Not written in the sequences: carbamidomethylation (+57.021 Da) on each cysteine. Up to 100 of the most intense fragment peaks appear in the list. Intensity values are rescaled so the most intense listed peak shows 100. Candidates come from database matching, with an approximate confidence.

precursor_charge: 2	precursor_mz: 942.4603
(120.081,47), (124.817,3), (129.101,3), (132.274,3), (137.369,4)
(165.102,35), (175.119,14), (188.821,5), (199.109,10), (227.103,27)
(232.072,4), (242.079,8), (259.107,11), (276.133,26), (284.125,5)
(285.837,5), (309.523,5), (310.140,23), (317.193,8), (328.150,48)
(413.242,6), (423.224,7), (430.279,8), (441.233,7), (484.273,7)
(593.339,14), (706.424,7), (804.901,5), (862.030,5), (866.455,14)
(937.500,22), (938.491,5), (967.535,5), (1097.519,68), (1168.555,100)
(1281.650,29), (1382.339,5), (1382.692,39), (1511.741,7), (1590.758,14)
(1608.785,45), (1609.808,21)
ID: FQPETIACACIYLAAR
Est. probability: 99%
Elemental formula: C83H130N22O24S2
Calculated monoisotopic mass: 1882.9070 Da
Bonds covered: 13 of 15
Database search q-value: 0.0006
Neutral mass: 1882.906 Da
Peak annotations: 1168.555 -> y10, 1097.519 -> y9, 328.150 -> int PET, 120.081 -> imm(F), 1608.785 -> y14, 1382.692 -> y12, 1281.650 -> y11, 227.103 -> int PE, 276.133 -> b2, 310.140 -> int PET-H2O, 937.500 -> y8, 175.119 -> y1, 1590.758 -> y14-H2O, 866.455 -> y7, 593.339 -> y5, 259.107 -> b2-NH3, 199.109 -> int PE-CO, 430.279 -> y4, 317.193 -> y3, 706.424 -> y6, 1511.741 -> y13, 441.233 -> int PETI, 804.901 -> y14^2+

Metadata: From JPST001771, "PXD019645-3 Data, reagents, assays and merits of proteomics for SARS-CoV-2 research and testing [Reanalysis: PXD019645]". Enzymatic digestion was performed using trypsin. The peptides were measured on Orbitrap Fusion Lumos.